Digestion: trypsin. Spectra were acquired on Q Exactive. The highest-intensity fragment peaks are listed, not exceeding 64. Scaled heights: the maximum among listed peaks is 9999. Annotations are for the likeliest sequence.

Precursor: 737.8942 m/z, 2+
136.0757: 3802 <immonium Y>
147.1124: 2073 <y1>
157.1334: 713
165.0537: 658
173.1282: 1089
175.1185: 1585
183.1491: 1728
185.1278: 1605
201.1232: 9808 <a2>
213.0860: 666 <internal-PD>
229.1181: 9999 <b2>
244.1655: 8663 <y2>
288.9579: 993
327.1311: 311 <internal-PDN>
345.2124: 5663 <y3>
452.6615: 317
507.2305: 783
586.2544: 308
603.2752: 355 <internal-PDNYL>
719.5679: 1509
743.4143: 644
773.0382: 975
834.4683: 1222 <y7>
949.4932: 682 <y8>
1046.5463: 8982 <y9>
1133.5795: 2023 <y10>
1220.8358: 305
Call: IDLSPDNYLVTPK
Conf.: 99%
Elemental formula: C67H107N15O22
Share of listed intensity explained: 80%
Precursor neutral mass: 1473.774 Da
Residues whose order the peaks leave open: I1-D2, N7-V10